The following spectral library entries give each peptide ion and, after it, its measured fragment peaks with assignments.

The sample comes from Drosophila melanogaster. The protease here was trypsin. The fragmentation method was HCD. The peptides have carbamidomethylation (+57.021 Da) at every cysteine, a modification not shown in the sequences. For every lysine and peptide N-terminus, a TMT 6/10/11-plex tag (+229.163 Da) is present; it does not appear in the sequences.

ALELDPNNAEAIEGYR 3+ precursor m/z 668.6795
- 771.445/1000 <b5>
- 543.334/895 <b3>
- 230.170/875 <whole tag>
- 175.119/690 <y1>
- 301.207/504 <b1>
- 414.291/427 <b2>
- 158.092/414 <y1-NH3>
- 395.203/396 <y3>
- 136.076/386 <immonium Y>
- 212.156/323
- 212.103/291 <PN internal>
- 273.212/250 <a1>
- 212.150/241
- 201.087/239 <AE internal>
- 708.368/197 <y6>
- 212.139/196
- 656.419/179 <b4>
- 120.746/169
- 637.331/169 <y5>
- 515.340/168 <a3>
- 157.134/161 <AI-CO internal>
- 321.156/160 <y2-NH3>
- 167.081/159
- 115.087/156
- 106.125/147
- 386.297/146 <a2>
- 378.177/145 <y3-NH3>
- 193.097/135
- 1178.592/135
- 309.119/129
- 837.408/128 <y7>
- 102.055/117 <immonium E>
- 335.135/113
- 188.666/108
- 524.247/107 <y4>
- 230.176/105
- 112.087/103 <immonium R-NH3>
- 116.071/99
- 501.325/93
- 464.178/91
- 753.435/90 <b5-H2O>
- 173.092/86 <AE-CO internal>
- 195.076/85
- 1267.222/84
- 138.613/84
- 184.108/83 <PN-CO internal>
- 510.306/82
- 628.422/81 <a4>
- 744.456/80
- 1240.604/80
- 187.071/79 <EG internal>
- 271.681/78
- 138.611/78
- 271.177/77
- 626.344/76
- 212.130/75
- 160.758/75
- 990.752/75
- 1539.091/74
- 335.848/73
- 1759.984/72
- 1072.750/72
- 888.281/72
- 268.581/69
- 713.571/69
- 984.857/68
- 335.406/68
- 222.087/67
- 430.286/66
- 951.802/66
- 549.761/66
- 1492.953/65
- 185.129/65 <AI internal>
- 296.716/65
- 215.139/64
- 689.327/64
- 1607.030/63
- 266.486/63
- 162.602/63
- 162.424/62
- 300.303/61
- 150.056/61
- 322.141/61
- 100.110/61
- 116.002/60
- 242.945/60
- 226.519/60
- 1647.260/59
- 226.140/59
- 161.315/59
- 357.696/58
- 367.998/58
- 424.762/58
- 172.083/58
- 245.241/57
- 185.605/57
- 229.938/57
- 343.696/55
- 131.841/54
- 175.062/53
Assignment confidence: 99%

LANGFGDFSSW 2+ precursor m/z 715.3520
- 188.071/1000
- 230.170/986 <whole tag>
- 120.081/938 <immonium F>
- 414.291/761 <b2>
- 585.356/432 <b4>
- 639.403/429
- 343.254/422 <b1>
- 205.097/360 <y1>
- 315.259/325 <a1>
- 301.207/283
- 211.973/268
- 904.475/247 <b7>
- 159.092/210 <immonium W>
- 146.060/206
- 528.335/172 <b3>
- 377.130/164
- 211.967/148
- 211.953/124
- 211.956/123
- 471.313/122
- 386.297/121 <a2>
- 273.212/116
- 738.473/105
- 229.118/104
- 230.177/97
- 233.190/95
- 185.129/91
- 106.111/88
- 456.339/88
- 118.065/87
- 400.276/85
- 217.097/83
- 704.430/82 <a5>
- 132.081/81
- 144.081/80
- 103.055/79
- 133.086/78
- 188.643/73
- 188.160/72
- 120.730/71
- 173.150/70
- 176.160/70
- 121.065/65
- 789.448/64 <b6>
- 832.488/64
- 732.424/63 <b5>
- 292.129/63 <y2>
- 226.119/63
- 211.977/62
- 235.108/61
- 248.181/60
- 253.005/59
- 201.124/58
- 528.371/58
- 274.119/57 <y2-H2O>
- 120.733/56
- 138.593/56
- 687.405/56
- 344.205/54
- 463.514/53
- 246.076/53
- 160.738/52
- 106.113/52
- 577.966/50
- 585.104/50
- 557.800/50
- 611.408/48
- 766.392/48
- 672.047/48
- 271.016/48
- 845.005/47
- 1301.733/47
- 918.876/47
- 294.342/46
- 645.694/46
- 138.596/46
- 673.388/45
- 283.087/45
- 278.300/45
- 296.811/45
- 177.102/45
- 200.071/44
- 170.060/44
- 122.755/44
- 109.320/43
- 240.678/43
- 172.995/42
- 172.076/42
- 157.115/42
- 256.361/41
- 530.426/41
- 266.154/40
- 287.277/40
- 142.892/40
- 349.915/40
- 642.289/40
- 252.322/40
- 124.042/39
- 108.792/38
- 146.775/37
Assignment confidence: 99%

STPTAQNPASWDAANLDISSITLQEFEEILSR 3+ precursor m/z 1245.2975
- 929.490/1000 <b7>
- 136.076/556
- 175.119/534 <y1>
- 815.449/525 <b6>
- 1364.709/520 <y11>
- 159.092/454 <immonium W>
- 230.171/412 <whole tag>
- 120.081/378 <immonium F>
- 687.389/348 <b5>
- 1150.578/336 <y9>
- 227.862/310
- 1651.853/304 <y14>
- 169.098/294 <PA internal>
- 1184.610/285 <b10>
- 1097.584/284 <b9>
- 3355.547/267
- 418.250/237 <b2>
- 617.364/222 <y5>
- 1045.548/214 <y18-NH3++>
- 227.852/210
- 262.152/202 <y2>
- 1263.659/187 <y10>
- 375.236/179 <y3>
- 616.350/176 <b4>
- 1029.527/169
- 201.124/168 <IS internal>
- 1289.620/167
- 1564.825/166 <y13>
- 1485.719/164 <b12>
- 376.277/158
- 2239.508/158
- 1166.602/157 <b10-H2O>
- 930.509/153
- 258.109/151 <QE internal>
- 243.109/149 <QN internal>
- 488.321/149 <y4>
- 229.119/144 <LD internal>
- 197.129/138 <IT-H2O internal>
- 931.530/138
- 187.072/137 <DA internal>
- 1941.473/137
- 1022.513/135 <y8>
- 1118.500/130
- 3477.797/127
- 242.150/121 <LQ internal>
- 541.320/119
- 1632.901/115
- 215.139/115 <IT internal>
- 787.459/113 <a6>
- 310.655/113
- 317.203/112 <b1>
- 187.145/111 <IT-CO internal>
- 306.160/109
- 268.166/109
- 592.250/107
- 226.119/106
- 110.071/104
- 1555.274/104
- 627.250/103
- 167.082/103
- 468.211/103
- 610.259/100
- 633.337/99
- 1233.133/98
- 211.110/96
- 238.119/95
- 118.818/87
- 315.169/84
- 110.960/79
Assignment confidence: 99%